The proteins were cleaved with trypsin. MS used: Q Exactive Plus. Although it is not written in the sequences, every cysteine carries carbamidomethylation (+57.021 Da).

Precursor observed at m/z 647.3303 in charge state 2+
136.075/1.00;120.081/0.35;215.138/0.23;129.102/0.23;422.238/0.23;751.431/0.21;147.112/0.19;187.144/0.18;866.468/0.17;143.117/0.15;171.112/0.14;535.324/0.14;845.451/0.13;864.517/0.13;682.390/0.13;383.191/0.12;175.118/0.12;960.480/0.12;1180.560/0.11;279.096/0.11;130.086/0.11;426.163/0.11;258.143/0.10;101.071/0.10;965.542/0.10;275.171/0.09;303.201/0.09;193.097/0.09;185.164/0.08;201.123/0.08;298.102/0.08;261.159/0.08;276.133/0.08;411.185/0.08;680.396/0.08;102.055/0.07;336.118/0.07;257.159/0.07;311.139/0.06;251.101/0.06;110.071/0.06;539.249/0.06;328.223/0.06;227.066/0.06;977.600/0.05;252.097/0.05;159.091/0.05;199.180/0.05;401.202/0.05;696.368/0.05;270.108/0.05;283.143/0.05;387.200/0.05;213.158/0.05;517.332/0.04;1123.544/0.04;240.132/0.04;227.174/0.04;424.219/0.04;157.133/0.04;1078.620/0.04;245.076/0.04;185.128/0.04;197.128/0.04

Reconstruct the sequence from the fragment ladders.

The precursor at m/z 647.3303 with charge 2+ has a neutral mass of 1292.646 Da.

y ladder as read from the C-terminus, with water plus a proton (19.018) as the base:
y1 147.112: +128.094 = K
y2 275.171: +128.059 = Q
y3 422.238: +147.067 = F
y4 535.324: +113.086 = L/I
y5 682.390: +147.066 = F
y6 845.451: +163.061 = Y
y7 960.480: +115.029 = D
y8 1123.544: +163.064 = Y
y9 1180.560: +57.016 = G
From the end of the y ladder to the whole peptide (MH+): 113.09 = L/I

The peptide that matches is LGYDYFLFQK, with a calculated mass of 1292.644 Da. These steps cannot tell L from I.

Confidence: 0.99
Fragment ions:
| m/z | ion |
|---|---|
| 101.071 | Imm-Q |
| 120.081 | Imm-F |
| 129.102 | y1-H2O |
| 130.086 | y1-NH3 |
| 136.075 | Imm-Y |
| 143.117 | a2 |
| 147.112 | y1 |
| 171.112 | b2 |
| 251.101 | internal YD-CO |
| 257.159 | y2-H2O |
| 258.143 | y2-NH3 |
| 261.159 | internal FL |
| 275.171 | y2 |
| 276.133 | internal FQ |
| 279.096 | internal YD |
| 283.143 | internal YF-CO |
| 311.139 | internal YF |
| 336.118 | internal GYD |
| 422.238 | y3 |
| 424.219 | internal YFL |
| 426.163 | internal DYF |
| 535.324 | y4 |
| 539.249 | internal DYFL |
| 682.390 | y5 |
| 845.451 | y6 |
| 960.480 | y7 |
| 1123.544 | y8 |
| 1180.560 | y9 |